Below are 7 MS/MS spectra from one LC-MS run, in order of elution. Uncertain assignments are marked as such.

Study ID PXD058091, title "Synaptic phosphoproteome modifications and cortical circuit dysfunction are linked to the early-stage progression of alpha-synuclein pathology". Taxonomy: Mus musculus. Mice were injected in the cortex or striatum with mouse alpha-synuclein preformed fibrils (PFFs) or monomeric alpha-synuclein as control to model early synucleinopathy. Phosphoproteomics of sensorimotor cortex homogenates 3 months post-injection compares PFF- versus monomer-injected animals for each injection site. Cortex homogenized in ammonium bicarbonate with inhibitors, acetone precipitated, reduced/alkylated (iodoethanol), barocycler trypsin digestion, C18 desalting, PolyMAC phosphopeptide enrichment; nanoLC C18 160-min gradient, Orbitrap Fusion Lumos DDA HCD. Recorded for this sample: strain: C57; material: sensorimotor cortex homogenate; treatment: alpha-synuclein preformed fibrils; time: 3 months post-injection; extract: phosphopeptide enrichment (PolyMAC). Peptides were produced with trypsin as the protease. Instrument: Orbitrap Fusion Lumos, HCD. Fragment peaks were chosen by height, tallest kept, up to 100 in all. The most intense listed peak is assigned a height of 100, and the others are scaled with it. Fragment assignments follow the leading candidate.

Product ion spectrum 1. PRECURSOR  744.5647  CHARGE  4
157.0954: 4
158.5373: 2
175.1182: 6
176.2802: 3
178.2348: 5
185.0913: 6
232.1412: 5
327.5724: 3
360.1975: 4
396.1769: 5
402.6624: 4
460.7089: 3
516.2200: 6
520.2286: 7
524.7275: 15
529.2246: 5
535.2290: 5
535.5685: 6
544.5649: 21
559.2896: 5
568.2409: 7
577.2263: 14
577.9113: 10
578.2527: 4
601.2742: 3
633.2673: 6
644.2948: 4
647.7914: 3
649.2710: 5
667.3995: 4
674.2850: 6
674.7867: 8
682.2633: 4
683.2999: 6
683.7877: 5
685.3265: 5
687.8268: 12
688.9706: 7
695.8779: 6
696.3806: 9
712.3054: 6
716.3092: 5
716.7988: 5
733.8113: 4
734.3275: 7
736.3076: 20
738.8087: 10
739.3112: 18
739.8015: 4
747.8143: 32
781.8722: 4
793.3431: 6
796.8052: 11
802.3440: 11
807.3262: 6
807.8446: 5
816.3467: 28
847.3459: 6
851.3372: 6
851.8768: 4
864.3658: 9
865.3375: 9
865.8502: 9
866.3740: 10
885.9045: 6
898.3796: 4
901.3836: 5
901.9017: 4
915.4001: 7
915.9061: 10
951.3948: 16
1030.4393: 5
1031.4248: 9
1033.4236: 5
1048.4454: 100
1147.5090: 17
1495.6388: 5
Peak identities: [(175.1182, "y1 +R"), (232.1412, "y2 +G"), (360.1975, "y3 +Q"), (520.2286, "y4 +C(cam)"), (649.2710, "y5 +E"), (736.3076, "y6 +S"), (864.3658, "y7 +Q"), (951.3948, "y8 +S"), (1048.4454, "y9 +P"), (524.7275, "y9++"), (1147.5090, "y10 +V"), (796.8052, "b14++"), (865.3375, "b15++ +H"), (577.2263, "b15+++"), (847.3459, "y7-NH3"), (1030.4393, "y9-H2O"), (1031.4248, "y9-NH3"), (516.2200, "y9-NH3++"), (1495.6388, "y13-NH3"), (734.3275, "b7-H3PO4"), (396.1769, "b8-H3PO4++"), (460.7089, "b9-H3PO4++"), (568.2409, "b11-H3PO4++"), (683.2999, "b13-H3PO4++"), (747.8143, "b14-H3PO4++"), (816.3467, "b15-H3PO4++"), (915.4001, "b17-H3PO4++"), (157.0954, "internal PS-CO"), (185.0913, "internal PS"), (529.2246, "internal PSQSE"), (915.9061, "b17-H3PO4++ M+1")]
Possible sequences:
1) AES(ph)GRNHGESQETEHVVPSQSEC(cam)QGR [0.90]
2) AESGRNHGES(ph)QETEHVVPSQSEC(cam)QGR [0.05]
The fragments leave the site open.

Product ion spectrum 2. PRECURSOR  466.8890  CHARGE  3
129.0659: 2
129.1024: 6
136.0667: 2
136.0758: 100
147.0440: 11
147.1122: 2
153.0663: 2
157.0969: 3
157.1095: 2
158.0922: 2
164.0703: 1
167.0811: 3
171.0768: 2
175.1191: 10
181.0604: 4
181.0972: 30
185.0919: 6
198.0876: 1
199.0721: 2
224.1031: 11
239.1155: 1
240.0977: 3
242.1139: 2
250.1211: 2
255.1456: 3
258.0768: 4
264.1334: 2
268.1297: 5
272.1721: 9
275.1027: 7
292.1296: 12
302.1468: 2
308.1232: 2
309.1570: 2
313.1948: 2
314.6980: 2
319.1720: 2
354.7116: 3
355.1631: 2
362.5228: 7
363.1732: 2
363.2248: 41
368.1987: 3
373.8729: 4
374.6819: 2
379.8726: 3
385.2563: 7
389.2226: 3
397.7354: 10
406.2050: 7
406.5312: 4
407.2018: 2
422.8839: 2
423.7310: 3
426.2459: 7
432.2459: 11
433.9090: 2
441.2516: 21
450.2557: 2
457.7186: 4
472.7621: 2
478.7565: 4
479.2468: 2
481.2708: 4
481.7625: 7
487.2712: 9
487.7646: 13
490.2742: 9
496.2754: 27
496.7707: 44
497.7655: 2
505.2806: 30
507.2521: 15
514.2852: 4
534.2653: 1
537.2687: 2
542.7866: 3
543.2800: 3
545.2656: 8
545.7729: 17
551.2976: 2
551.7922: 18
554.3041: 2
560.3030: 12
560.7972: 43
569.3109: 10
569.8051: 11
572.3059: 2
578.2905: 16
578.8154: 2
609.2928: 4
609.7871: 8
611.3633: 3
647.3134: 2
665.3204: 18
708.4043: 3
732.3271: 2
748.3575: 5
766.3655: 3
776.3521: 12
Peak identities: [(175.1191, "y1 +R"), (272.1721, "y2 +P"), (385.2563, "y3 +L"), (314.6980, "y5++ +SR"), (363.2248, "y6++ +P"), (292.1296, "b2 +YQ"), (157.1095, "y1-H2O"), (158.0922, "y1-NH3"), (255.1456, "y2-NH3"), (611.3633, "y5-NH3"), (354.7116, "y6-NH3++"), (397.7354, "y7-H3PO4++"), (441.2516, "y8-H3PO4++"), (505.2806, "y9-H3PO4++"), (545.2656, "y9-H2O++"), (569.3109, "y10-H3PO4++"), (609.2928, "y10-H2O++"), (609.7871, "y10-NH3++"), (275.1027, "b2-NH3"), (264.1334, "a2"), (136.0758, "Y immonium")]
Possible sequences:
1) YQQSS(ph)PSRLPR [0.95]

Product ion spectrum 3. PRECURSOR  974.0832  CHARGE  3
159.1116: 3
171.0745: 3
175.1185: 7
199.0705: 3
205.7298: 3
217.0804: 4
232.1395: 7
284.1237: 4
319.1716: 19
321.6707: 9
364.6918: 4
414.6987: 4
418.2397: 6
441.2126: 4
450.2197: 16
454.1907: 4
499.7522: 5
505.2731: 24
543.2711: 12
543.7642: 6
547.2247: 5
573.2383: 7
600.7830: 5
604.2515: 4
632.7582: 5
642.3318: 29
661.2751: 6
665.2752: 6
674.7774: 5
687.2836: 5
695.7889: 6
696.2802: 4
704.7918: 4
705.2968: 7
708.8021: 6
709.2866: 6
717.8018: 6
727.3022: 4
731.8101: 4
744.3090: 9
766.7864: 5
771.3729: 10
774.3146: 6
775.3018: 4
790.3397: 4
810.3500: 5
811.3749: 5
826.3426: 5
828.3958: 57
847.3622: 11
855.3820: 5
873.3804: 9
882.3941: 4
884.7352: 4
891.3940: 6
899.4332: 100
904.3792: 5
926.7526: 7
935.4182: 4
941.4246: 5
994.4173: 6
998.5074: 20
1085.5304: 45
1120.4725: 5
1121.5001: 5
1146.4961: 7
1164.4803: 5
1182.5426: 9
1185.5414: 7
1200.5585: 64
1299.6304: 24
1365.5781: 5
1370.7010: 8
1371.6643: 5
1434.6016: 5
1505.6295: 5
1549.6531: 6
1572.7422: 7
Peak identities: [(175.1185, "y1 +R"), (232.1395, "y2 +G"), (319.1716, "y3 +S"), (418.2397, "y4 +V"), (505.2731, "y5 +S"), (642.3318, "y6 +H"), (321.6707, "y6++"), (771.3729, "y7 +E"), (828.3958, "y8 +G"), (414.6987, "y8++"), (899.4332, "y9 +A"), (450.2197, "y9++"), (998.5074, "y10 +V"), (499.7522, "y10++"), (1085.5304, "y11 +S"), (543.2711, "y11++"), (1200.5585, "y12 +D"), (600.7830, "y12++"), (1299.6304, "y13 +V"), (884.7352, "y29+++"), (811.3749, "y8-NH3"), (441.2126, "y9-H2O++"), (1182.5426, "y12-H2O"), (171.0745, "b2-H3PO4"), (454.1907, "b5-H3PO4"), (705.2968, "b8-H3PO4"), (891.3940, "b10-H3PO4"), (1164.4803, "b13-H3PO4"), (1365.5781, "b16-H3PO4"), (766.7864, "b17-H2O++"), (941.4246, "parent-H3PO4+++"), (199.0705, "internal SE-H2O"), (217.0804, "internal SE"), (284.1237, "internal PAD")]
Possible sequences:
1) TS(ph)PADHGGSVGSESGGSAVDSVAGEHSVSGR [0.70]
2) TSPADHGGSVGS(ph)ESGGSAVDSVAGEHSVSGR [0.10]
3) TSPADHGGSVGSES(ph)GGSAVDSVAGEHSVSGR [0.05]
4) TSPADHGGSVGSESGGS(ph)AVDSVAGEHSVSGR [0.05]
The fragments leave the site open.

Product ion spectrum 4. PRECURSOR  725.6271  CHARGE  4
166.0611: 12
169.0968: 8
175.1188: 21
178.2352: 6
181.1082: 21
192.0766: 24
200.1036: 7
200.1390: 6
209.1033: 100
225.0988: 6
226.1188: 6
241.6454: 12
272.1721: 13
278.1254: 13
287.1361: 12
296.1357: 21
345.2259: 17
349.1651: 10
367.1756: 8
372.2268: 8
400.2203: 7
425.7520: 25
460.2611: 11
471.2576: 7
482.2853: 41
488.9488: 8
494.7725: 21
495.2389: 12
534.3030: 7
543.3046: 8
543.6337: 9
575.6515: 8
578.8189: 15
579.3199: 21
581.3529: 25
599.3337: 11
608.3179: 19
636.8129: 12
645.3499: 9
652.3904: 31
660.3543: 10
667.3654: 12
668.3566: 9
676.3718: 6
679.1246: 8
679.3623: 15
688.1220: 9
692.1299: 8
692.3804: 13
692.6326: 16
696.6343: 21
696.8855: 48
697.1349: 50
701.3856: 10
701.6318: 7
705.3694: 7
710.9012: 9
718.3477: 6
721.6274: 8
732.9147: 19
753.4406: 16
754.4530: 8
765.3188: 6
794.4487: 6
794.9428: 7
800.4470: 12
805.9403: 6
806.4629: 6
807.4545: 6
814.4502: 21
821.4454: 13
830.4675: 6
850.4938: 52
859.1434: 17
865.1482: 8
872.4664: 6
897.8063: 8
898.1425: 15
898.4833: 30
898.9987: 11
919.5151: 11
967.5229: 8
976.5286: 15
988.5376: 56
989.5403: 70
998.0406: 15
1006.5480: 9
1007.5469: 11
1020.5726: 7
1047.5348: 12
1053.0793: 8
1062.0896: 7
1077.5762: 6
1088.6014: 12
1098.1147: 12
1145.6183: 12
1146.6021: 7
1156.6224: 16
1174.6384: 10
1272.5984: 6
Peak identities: [(175.1188, "y1 +R"), (345.2259, "y3 +AV"), (482.2853, "y4 +H"), (241.6454, "y4++"), (581.3529, "y5 +V"), (652.3904, "y6 +A"), (753.4406, "y7 +T"), (850.4938, "y8 +P"), (425.7520, "y8++"), (1272.5984, "y12"), (636.8129, "y12++"), (718.3477, "y13++ +Y"), (1146.6021, "y21++"), (897.8063, "y25+++"), (209.1033, "b2 +AH"), (296.1357, "b3 +S"), (367.1756, "b4 +A"), (495.2389, "b5 +Q"), (608.3179, "b6 +I"), (679.3623, "b7 +A"), (807.4545, "b8 +K"), (732.9147, "b14++"), (488.9488, "b14+++"), (814.4502, "b15++ +Y"), (543.3046, "b15+++"), (575.6515, "b16+++ +P"), (898.4833, "b17++ +A"), (599.3337, "b17+++"), (919.5151, "y9-H3PO4"), (460.2611, "y9-H3PO4++"), (1006.5480, "y10-H3PO4"), (1077.5762, "y11-H3PO4"), (1174.6384, "y12-H3PO4"), (998.0406, "y19-H3PO4++"), (1062.0896, "y20-H3PO4++"), (278.1254, "b3-H2O"), (349.1651, "b4-H2O"), (805.9403, "b15-NH3++"), (976.5286, "b19-H3PO4++"), (181.1082, "a2"), (169.0968, "internal PA"), (200.1036, "internal AQ"), (200.1390, "internal AK"), (225.0988, "internal HS"), (287.1361, "internal SAQ"), (400.2203, "internal SAQI"), (898.1425, "y25+++ M+1"), (1007.5469, "y10-H3PO4 M+1")]
Possible sequences:
1) AHSAQIAKPIRPGHYPASS(ph)PTAVHAVR [0.98]

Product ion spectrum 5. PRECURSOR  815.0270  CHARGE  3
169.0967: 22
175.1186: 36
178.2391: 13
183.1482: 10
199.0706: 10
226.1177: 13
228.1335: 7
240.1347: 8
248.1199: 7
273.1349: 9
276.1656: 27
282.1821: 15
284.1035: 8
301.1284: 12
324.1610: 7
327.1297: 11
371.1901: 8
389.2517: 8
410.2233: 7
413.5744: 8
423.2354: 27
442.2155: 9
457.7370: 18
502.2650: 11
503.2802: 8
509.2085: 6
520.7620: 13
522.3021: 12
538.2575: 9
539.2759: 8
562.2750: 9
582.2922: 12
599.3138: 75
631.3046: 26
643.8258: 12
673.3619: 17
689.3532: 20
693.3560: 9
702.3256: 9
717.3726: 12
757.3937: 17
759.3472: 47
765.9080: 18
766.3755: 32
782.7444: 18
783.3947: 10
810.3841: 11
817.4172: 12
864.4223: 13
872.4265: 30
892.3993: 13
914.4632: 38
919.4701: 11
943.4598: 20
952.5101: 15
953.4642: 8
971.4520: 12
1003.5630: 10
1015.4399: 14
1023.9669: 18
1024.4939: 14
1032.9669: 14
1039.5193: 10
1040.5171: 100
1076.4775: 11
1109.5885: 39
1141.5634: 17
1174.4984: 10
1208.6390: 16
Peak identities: [(175.1186, "y1 +R"), (276.1656, "y2 +T"), (502.2650, "y4 +PE"), (599.3138, "y5 +P"), (759.3472, "y6 +C(cam)"), (872.4265, "y7 +L"), (943.4598, "y8 +A"), (1040.5171, "y9 +P"), (520.7620, "y9++"), (1141.5634, "y10 +T"), (371.1901, "b4"), (582.2922, "y5-NH3"), (562.2750, "y10-H2O++"), (1076.4775, "b11-H3PO4"), (282.1821, "internal PAL")]
Possible sequences:
1) SSPVNNHSS(ph)PSQTPALC(cam)PPETR [0.65]
2) SSPVNNHS(ph)SPSQTPALC(cam)PPETR [0.20]
3) SS(ph)PVNNHSSPSQTPALC(cam)PPETR [0.05]
The fragments leave the site open.

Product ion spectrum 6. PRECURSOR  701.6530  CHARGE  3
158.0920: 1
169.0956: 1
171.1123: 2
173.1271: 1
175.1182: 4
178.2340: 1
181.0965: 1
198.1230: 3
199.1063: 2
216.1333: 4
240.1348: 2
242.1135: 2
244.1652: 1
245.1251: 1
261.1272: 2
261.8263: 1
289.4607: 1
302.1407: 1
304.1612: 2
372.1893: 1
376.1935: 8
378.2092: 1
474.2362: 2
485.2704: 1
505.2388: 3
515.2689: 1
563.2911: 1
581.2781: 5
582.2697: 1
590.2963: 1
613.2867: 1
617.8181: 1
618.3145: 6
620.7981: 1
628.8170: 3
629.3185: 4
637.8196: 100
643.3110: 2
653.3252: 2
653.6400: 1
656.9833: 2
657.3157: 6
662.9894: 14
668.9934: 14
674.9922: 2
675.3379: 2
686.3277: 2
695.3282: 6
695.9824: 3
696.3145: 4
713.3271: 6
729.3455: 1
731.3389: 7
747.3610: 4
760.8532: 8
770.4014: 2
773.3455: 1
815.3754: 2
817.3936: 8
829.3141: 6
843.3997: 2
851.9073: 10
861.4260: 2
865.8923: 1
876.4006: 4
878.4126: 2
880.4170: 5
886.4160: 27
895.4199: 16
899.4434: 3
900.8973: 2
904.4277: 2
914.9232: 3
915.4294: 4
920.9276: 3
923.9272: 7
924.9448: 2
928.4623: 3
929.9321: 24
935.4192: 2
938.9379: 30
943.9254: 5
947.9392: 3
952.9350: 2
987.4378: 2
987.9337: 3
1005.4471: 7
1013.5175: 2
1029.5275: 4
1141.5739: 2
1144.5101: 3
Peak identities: [(175.1182, "y1 +R"), (376.1935, "y4 +GGS"), (505.2388, "y5 +E"), (618.3145, "y6 +L"), (747.3610, "y7 +E"), (876.4006, "y8 +E"), (1005.4471, "y9 +E"), (581.2781, "y10++ +R"), (637.8196, "y11++ +I"), (695.3282, "y12++ +D"), (760.8532, "y13++ +M"), (817.3936, "y14++ +L"), (900.8973, "y15++ +S(ph)"), (987.9337, "y17++ +SS"), (216.1333, "b2 +KS"), (829.3141, "b7"), (158.0920, "y1-NH3"), (245.1251, "y2-NH3"), (302.1407, "y3-NH3"), (729.3455, "y7-H2O"), (987.4378, "y9-H2O"), (1144.5101, "y10-NH3"), (628.8170, "y11-H2O++"), (686.3277, "y12-H2O++"), (851.9073, "y15-H3PO4++"), (895.4199, "y16-H3PO4++"), (938.9379, "y17-H3PO4++"), (198.1230, "b2-H2O"), (199.1063, "b2-NH3"), (372.1893, "b4-H3PO4"), (485.2704, "b5-H3PO4"), (731.3389, "b7-H3PO4"), (668.9934, "parent-H3PO4+++"), (695.9824, "parent-NH3+++"), (629.3185, "y11-H2O++ M+1"), (696.3145, "parent-NH3+++ M+1")]
Possible sequences:
1) KSSS(ph)LMDIREEELEGGSR [0.98]

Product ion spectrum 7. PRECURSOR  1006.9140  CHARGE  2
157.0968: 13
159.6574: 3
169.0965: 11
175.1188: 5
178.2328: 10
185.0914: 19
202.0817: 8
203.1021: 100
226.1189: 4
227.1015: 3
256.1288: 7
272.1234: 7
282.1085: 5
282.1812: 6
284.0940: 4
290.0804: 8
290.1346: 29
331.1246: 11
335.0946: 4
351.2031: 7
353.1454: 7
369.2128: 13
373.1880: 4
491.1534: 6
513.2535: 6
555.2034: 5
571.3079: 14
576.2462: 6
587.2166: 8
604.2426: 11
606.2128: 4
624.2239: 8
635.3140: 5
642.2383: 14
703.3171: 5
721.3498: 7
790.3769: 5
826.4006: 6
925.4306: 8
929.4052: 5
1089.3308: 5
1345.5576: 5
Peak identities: [(203.1021, "y2 +PS"), (290.1346, "y3 +S"), (571.3079, "y6 +PAL"), (202.0817, "b2 +SN"), (331.1246, "b3 +E"), (491.1534, "b4 +C(cam)"), (604.2426, "b5 +L"), (185.0914, "y2-H2O"), (272.1234, "y3-H2O"), (826.4006, "y9-H2O"), (587.2166, "b5-NH3"), (576.2462, "a5"), (169.0965, "internal PA"), (227.1015, "internal PE"), (256.1288, "internal SPA"), (282.1812, "internal PAL"), (290.0804, "internal EC(cam)"), (369.2128, "internal SPAL"), (373.1880, "internal C(cam)LV")]
Possible sequences:
1) SNEC(cam)LVSDS(ph)PEGSPALSPS [0.45]
2) SNEC(cam)LVSDSPEGS(ph)PALSPS [0.40]
The fragments leave the site open.